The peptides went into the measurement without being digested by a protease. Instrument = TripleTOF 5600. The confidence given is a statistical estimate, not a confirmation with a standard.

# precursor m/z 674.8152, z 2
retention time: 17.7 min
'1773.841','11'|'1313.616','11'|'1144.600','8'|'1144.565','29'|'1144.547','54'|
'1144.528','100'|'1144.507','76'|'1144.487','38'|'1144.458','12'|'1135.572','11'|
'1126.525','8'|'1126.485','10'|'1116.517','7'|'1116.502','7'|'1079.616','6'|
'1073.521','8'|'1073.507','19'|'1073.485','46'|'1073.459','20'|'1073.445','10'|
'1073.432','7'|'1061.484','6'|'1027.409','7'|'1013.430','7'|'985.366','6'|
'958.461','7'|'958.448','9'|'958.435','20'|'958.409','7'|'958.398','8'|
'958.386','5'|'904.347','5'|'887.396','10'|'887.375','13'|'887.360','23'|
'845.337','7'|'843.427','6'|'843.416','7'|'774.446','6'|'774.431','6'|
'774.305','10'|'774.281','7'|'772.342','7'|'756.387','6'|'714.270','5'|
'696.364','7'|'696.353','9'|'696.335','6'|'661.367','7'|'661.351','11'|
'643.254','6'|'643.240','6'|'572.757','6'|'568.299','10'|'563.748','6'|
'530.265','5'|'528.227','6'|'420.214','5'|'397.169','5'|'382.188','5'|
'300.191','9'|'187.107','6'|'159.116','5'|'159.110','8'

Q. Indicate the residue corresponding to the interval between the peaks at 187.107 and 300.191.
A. The two peaks differ by 113.084; this matches leucine or isoleucine (L/I), residue mass 113.084.

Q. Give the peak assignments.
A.
187.107 b2
300.191 b3
696.353 b6
843.416 b7
958.448 b8
1144.507 b10
572.757 b10^2+
528.227 b9-18^2+
1126.485 b10-18
563.748 b10-18^2+
159.110 a2
1116.517 a10
382.188 LMH internal

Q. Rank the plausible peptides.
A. SVLMHQFDDAVS, probability 0.99